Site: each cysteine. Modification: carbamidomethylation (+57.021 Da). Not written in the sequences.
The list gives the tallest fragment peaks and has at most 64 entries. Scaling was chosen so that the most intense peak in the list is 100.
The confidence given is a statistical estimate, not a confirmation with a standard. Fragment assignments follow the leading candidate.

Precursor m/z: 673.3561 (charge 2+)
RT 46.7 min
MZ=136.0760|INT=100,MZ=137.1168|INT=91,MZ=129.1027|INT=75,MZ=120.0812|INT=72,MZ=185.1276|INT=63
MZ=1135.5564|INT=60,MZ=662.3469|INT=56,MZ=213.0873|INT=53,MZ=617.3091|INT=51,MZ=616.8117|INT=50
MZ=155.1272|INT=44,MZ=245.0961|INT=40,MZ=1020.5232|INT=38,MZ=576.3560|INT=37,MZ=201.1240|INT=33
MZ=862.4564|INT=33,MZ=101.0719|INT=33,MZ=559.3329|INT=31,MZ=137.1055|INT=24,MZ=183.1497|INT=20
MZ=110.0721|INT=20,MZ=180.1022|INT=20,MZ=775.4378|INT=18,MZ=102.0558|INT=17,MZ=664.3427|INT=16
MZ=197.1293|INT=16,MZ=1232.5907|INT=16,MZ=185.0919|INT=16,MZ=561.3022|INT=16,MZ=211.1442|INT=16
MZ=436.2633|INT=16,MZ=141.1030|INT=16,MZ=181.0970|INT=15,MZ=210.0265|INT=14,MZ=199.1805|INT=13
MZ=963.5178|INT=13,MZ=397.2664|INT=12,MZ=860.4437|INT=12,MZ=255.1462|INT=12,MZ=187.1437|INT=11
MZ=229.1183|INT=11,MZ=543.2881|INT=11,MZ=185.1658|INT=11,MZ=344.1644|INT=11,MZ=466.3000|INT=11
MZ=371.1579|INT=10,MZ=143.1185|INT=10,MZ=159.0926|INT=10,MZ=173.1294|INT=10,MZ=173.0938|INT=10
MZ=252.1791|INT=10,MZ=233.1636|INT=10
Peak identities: 101.0719 = immonium Q, 120.0812 = immonium F, 183.1497 = a2, 185.1276 = y1, 211.1442 = b2, 371.1579 = int(PDGT), 543.2881 = y4-H2O, 561.3022 = y4, 616.8117 = y11^2, 617.3091 = y11^2+i, 662.3469 = y5, 664.3427 = p-H2O^2, 775.4378 = y6, 862.4564 = y7, 963.5178 = y8, 1020.5232 = y9, 1135.5564 = y10, 1232.5907 = y11
Putative peptide: LPDGTSLTQTFR[Label:13C(6)15N(4)] 99%
Mods: a heavy SILAC label on R12
Molecular formula: C52[13C]6H94N12[15N]4O20
Calculated monoisotopic mass: 1344.6913 Da
Error: +4.7 ppm
Share of listed intensity explained: 41%
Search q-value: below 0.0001
Precursor neutral mass: 1344.698 Da
Residues whose order the peaks leave open: Q9-F11

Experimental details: Sample conditions: organism: Homo sapiens; hepatitis C virus; strain: Huh7.5; material: cell lysate streptavidin pull-down; extract: biotinylated proteins, streptavidin enrichment, in-gel trypsin digest. Protease used: trypsin. Instrument: Q Exactive (fragmentation by HCD).